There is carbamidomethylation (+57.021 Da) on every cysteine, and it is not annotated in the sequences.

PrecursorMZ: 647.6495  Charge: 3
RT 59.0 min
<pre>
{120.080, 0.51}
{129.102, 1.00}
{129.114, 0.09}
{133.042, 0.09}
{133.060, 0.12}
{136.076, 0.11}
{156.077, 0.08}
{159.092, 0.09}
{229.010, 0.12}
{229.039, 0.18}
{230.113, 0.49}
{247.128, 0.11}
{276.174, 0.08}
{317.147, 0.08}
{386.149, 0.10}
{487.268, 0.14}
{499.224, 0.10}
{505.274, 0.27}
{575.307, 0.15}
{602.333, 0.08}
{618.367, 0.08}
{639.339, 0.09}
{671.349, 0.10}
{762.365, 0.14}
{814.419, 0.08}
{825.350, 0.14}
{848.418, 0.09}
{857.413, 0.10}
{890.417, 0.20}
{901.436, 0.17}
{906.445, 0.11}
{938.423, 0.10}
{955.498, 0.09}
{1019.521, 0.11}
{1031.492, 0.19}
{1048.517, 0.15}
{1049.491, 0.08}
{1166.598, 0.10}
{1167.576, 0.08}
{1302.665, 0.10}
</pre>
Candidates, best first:
1. KQFTPCQLLADHANSPN | confident, 99%
PTMs: only the fixed ones; Source protein: Trifunctional enzyme subunit alpha, mitochondrial (HADHA, P40939); Residues: 742-758; Taxon: Homo sapiens; Neutral mass: 1939.927 Da; Residues the ladder does not order: K1-T4, A10-D11, H12-N14
Ion assignments:
<pre>
{120.080, 0.51} [b2-H2O²⁺]
{129.102, 1.00} [unknown]
{129.114, 0.09} [unknown]
{133.042, 0.09} [imm. C(cam)]
{133.060, 0.12} [y1]
{136.076, 0.11} [unknown]
{156.077, 0.08} [unknown]
{159.092, 0.09} [unknown]
{229.010, 0.12} [unknown]
{229.039, 0.18} [unknown]
{230.113, 0.49} [y2]
{247.128, 0.11} [unknown]
{276.174, 0.08} [unknown]
{317.147, 0.08} [y3]
{386.149, 0.10} [internal PCQ]
{487.268, 0.14} [b4-H2O]
{499.224, 0.10} [unknown]
{505.274, 0.27} [b4]
{575.307, 0.15} [unknown]
{602.333, 0.08} [b5]
{618.367, 0.08} [unknown]
{639.339, 0.09} [unknown]
{671.349, 0.10} [unknown]
{762.365, 0.14} [b6]
{814.419, 0.08} [unknown]
{825.350, 0.14} [y8]
{848.418, 0.09} [unknown]
{857.413, 0.10} [unknown]
{890.417, 0.20} [b7]
{901.436, 0.17} [unknown]
{906.445, 0.11} [unknown]
{938.423, 0.10} [y9]
{955.498, 0.09} [unknown]
{1019.521, 0.11} [unknown]
{1031.492, 0.19} [unknown]
{1048.517, 0.15} [unknown]
{1049.491, 0.08} [unknown]
{1166.598, 0.10} [unknown]
{1167.576, 0.08} [unknown]
{1302.665, 0.10} [b11]
</pre>

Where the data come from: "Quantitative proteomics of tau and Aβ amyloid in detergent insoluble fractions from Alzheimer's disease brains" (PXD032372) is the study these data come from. This one is from Homo sapiens. Experimental condition: material: frontal cortex; clinical group: Alzheimer's disease. The protease used was Lys-N. Acquisition: HCD on Orbitrap Eclipse.